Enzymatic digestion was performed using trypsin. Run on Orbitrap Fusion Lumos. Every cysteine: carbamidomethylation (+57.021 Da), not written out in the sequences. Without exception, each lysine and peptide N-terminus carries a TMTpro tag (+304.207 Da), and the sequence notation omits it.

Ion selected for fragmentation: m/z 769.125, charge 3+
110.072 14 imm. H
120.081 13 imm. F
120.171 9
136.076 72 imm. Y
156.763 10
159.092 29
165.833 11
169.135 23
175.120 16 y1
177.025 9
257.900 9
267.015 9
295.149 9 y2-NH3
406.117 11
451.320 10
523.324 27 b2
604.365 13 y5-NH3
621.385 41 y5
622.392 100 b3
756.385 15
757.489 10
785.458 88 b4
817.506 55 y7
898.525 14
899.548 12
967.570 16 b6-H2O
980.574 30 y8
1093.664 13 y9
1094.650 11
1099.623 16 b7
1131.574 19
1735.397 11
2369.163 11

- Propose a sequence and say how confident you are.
  AFVYLSNLLYPVPLVHR
Confidence: very high, 99%
Next best: nothing close

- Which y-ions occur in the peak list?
  y1, y5, y7, y8 and y9.

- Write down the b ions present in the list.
  b2, b3, b4 and b7.